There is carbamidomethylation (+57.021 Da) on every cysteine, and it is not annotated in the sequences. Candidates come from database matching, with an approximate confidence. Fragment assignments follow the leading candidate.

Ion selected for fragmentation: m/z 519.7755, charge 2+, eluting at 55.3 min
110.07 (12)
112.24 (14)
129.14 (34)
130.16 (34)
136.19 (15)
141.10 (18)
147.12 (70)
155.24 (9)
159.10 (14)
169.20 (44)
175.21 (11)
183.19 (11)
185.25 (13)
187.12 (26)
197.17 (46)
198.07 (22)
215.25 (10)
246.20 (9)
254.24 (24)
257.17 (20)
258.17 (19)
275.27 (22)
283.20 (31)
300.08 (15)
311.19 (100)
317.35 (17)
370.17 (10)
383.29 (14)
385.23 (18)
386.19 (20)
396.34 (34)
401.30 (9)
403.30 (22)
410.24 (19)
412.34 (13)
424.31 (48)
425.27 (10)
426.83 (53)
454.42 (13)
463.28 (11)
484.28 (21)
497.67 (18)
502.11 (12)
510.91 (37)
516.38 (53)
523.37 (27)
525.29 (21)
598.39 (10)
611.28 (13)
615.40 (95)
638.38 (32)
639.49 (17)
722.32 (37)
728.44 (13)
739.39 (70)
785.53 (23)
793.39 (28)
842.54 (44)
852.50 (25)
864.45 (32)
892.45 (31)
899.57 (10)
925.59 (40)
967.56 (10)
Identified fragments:
147.12  y1
246.20  y2
317.35  y3
525.29  y5
638.38  y6
739.39  y7
370.17  y7^2
852.50  y8
426.83  y8^2
187.12  b2
300.08  b3
401.30  b4
722.32  b7
793.39  b8
892.45  b9
129.14  y1-H2O
383.29  b4-H2O
159.10  a2
510.91  precursor-H2O^2
639.49  y6+i
Call: EGITIADAVK + a sodium ion in place of a proton (+21.982 Da) (site open)
Confidence in the match: highly likely, 90%
Observed mass: 1037.536 Da

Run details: The sample: organism: Salmonella enterica serovar Typhimurium; material: cells; medium: M9CA medium with glucose. Proteins were proteolysed with trypsin. Instrument used: Orbitrap Fusion Lumos. Fragment masses are of low resolution, good to about 0.5 m/z.